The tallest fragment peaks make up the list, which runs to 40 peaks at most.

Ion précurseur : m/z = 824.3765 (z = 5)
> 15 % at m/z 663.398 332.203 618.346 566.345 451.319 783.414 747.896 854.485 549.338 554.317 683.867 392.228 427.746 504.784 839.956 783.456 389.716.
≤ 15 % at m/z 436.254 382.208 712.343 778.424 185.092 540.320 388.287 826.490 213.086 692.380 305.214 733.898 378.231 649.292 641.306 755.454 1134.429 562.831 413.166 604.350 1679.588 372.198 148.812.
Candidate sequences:
1. [+304.2071]-MLPHAPGVQMQAIPEDAVHEDS[+79.9663]GDEDGEDPDK[+304.2071] - probable, 90%
Modified residues: a TMTpro tag on the N-terminus, phosphorylation on S22 and a TMTpro tag on K32
Formula: C158[13C]14H268N41[15N]4O65PS2
Bond coverage: 15 of 31
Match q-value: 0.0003
Protein match: Histone deacetylase 2 (Hdac2, P70288)
Marked peaks: 185.092 int DP-CO, 213.086 int DP, 305.214 cleaved tag, 332.203 y(3)²⁺, 382.208 int PGVQ, 389.716 y(4)²⁺, 392.228 b(4)²⁺, 413.166 int PEDA, 427.746 b(5)²⁺, 436.254 b(1), 451.319 y(1), 504.784 b(7)²⁺, 549.338 b(2), 554.317 b(8)²⁺, 566.345 y(2), 618.346 b(9)²⁺, 641.306 int PGVQMQ, 649.292 int PEDAVH, 663.398 y(3), 683.867 b(10)²⁺, 747.896 b(11)²⁺, 755.454 a(4), 778.424 y(4), 783.414 b(12)²⁺, 783.456 b(4), 826.490 a(5), 839.956 b(13)²⁺, 854.485 b(5)

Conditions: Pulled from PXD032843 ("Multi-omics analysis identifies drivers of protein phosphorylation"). The origin of the sample is Mus musculus. Recorded for this sample: strain: Collaborative Cross strains (mixed in multiplex); material: heart; treatment: fasted 6 hours; extract: Fe-NTA phosphopeptide enrichment; multiplexed samples: male and female mice of 58 Collaborative Cross strains plus pooled reference. Proteins were digested with trypsin. Fragmentation technique: HCD.